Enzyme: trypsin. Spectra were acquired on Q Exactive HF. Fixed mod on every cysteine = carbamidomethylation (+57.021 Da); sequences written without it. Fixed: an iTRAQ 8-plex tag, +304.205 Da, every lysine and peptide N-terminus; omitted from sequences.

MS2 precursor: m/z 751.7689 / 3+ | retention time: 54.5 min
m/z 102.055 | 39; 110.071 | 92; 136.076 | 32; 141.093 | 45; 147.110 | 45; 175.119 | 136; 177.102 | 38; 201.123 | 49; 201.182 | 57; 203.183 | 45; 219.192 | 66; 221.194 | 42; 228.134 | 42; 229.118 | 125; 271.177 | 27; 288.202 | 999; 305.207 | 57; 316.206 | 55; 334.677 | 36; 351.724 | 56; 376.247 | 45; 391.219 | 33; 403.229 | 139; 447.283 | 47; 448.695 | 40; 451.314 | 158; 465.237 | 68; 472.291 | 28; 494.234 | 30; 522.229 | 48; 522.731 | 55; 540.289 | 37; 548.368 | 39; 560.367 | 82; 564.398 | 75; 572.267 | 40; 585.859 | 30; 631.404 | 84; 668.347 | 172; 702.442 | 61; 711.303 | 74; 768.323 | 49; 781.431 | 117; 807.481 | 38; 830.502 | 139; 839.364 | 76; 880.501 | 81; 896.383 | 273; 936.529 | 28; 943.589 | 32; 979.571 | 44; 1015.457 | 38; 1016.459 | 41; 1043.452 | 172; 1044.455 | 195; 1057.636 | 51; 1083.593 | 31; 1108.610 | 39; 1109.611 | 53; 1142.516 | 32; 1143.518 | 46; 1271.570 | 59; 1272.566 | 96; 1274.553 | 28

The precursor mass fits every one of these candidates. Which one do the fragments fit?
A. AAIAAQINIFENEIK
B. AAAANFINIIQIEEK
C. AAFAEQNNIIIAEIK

It's A: AAIAAQINIFENEIK. Number of matched b and y ions: 13 for A, 3 for B and 4 for C.

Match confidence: firm
Ion assignments:
y1+	451.314
y2+	564.398
y4+	807.481
y5+	936.529
y6+	1083.593
b1+	376.247
b2+	447.283
b3+	560.367
b4+	631.404
b5+	702.442
b6+	830.502
b7+	943.589
b8+	1057.636
immonium E	102.055